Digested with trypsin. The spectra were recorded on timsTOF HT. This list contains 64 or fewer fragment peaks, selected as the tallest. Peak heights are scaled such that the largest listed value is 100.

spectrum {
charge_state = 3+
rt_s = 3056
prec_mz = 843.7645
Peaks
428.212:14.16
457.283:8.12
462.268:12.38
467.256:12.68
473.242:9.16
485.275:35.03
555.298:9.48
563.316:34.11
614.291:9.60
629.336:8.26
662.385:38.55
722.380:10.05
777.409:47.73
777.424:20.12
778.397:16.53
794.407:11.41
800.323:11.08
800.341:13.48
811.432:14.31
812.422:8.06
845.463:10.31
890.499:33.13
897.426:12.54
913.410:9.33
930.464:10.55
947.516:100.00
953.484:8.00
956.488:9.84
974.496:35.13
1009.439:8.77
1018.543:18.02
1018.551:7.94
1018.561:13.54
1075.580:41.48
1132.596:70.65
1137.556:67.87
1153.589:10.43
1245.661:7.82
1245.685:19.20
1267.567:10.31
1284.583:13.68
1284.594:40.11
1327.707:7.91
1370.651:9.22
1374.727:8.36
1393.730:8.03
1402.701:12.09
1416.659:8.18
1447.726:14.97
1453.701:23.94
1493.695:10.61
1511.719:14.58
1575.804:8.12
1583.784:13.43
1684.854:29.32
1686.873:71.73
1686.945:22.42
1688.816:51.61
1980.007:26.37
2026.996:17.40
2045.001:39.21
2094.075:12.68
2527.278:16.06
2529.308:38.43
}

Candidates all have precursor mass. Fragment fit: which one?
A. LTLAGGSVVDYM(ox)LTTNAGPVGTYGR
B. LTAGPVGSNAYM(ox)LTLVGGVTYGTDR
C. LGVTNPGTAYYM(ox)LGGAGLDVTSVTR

C, i.e. LGVTNPGTAYYM(ox)LGGAGLDVTSVTR. The b and y ions that match come to 1 for A, 0 for B and 18 for C.

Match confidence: 99%
Marked peaks: 462.268 [y(4)], 467.256 [b(5)-H2O], 485.275 [b(5)], 563.316 [y(5)], 662.385 [y(6)], 722.380 [b(8)-H2O], 777.409 [y(7)], 778.397 [y(15)++], 794.407 [b(9)-NH3], 811.432 [b(9)], 890.499 [y(8)], 947.516 [y(9)], 956.488 [b(10)-H2O], 974.496 [b(10)], 1018.551 [y(10)], 1075.580 [y(11)], 1132.596 [y(12)], 1137.556 [b(11)], 1245.685 [y(13)], 1267.567 [b(12)-NH3], 1284.594 [b(12)], 1447.726 [b(15)-CH4SO], 1511.719 [b(15)], 2026.996 [y(20)-H2O], 2045.001 [y(20)]